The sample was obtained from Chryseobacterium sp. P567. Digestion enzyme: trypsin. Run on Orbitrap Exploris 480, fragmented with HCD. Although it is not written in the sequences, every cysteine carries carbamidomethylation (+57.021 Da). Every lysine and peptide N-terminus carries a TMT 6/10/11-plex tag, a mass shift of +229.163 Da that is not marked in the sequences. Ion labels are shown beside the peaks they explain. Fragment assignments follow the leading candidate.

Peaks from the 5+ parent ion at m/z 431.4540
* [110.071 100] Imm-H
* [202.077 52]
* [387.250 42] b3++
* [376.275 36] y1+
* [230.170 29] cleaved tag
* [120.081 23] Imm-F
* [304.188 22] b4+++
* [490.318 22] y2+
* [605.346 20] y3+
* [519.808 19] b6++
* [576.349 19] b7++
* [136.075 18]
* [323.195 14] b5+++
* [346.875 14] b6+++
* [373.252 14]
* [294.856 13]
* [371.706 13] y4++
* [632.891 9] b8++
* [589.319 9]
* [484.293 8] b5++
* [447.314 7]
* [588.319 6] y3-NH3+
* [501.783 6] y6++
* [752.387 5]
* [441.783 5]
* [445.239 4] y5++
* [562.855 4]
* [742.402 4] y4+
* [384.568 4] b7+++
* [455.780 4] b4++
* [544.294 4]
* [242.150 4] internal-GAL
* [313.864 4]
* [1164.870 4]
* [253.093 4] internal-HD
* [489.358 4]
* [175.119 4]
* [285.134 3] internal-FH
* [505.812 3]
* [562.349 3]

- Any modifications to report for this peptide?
  The answer is no.

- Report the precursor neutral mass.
  2152.234 Da, which is the difference m/z − 1.00728 multiplied by 5.

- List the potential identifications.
  KGEHGALLFHDNK [confident, 99%]

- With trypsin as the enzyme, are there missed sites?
  After K1; 1 in total.

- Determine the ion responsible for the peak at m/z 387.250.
  Identity of m/z 387.250: b3++ - the first 3 residues (KGE), charge 2+.